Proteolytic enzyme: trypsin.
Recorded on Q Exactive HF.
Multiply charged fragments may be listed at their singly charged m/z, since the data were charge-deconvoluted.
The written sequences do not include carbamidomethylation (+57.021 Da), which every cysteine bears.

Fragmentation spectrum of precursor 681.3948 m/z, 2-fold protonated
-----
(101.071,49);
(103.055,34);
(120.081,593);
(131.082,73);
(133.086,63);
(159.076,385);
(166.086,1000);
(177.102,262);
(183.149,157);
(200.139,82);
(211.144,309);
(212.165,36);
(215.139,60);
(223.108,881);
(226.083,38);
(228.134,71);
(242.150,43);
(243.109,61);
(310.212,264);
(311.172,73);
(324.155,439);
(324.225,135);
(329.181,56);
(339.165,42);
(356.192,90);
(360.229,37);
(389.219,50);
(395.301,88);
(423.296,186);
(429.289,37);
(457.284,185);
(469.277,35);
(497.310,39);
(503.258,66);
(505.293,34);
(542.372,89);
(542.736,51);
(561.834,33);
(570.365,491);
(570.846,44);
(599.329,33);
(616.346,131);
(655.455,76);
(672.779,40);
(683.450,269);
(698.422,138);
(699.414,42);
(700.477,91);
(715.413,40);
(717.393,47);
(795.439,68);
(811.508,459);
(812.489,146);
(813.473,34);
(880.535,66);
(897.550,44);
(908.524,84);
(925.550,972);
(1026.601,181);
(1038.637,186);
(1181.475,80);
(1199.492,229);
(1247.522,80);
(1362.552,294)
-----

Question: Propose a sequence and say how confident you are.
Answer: IPLVFLQNITGF 99%

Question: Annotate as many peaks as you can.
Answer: 166.086 is y1, 925.550 is b8, 223.108 is y2, 120.081 is immonium F, 570.365 is b5, 811.508 is b7, 324.155 is y3, 159.076 is internal TG, 211.144 is b2, 683.450 is b6, 310.212 is internal PLV, 1038.637 is b9, 423.296 is b4, 457.284 is internal PLVF, 183.149 is a2, 698.422 is internal PLVFLQ, 324.225 is b3, 356.192 is internal LQN, 542.372 is a5, 395.301 is a4, 908.524 is b8-NH3, 200.139 is internal NI-CO, 655.455 is a6, 131.082 is internal TG-CO, 311.172 is internal NIT-H2O, 228.134 is internal NI, 503.258 is internal FLQN, 243.109 is internal QN, 215.139 is internal IT, 329.181 is internal NIT, 389.219 is internal FLQ, 101.071 is immonium Q, 897.550 is a8, 242.150 is internal LQ, 360.229 is internal LVF, 469.277 is internal LQNI

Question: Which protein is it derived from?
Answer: Methylcrotonoyl-CoA carboxylase beta chain, mitochondrial (MCCB, Q9LDD8), residues 420 to 431 (other genes whose proteins hold it: 1).

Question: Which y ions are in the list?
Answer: y1, y2 and y3.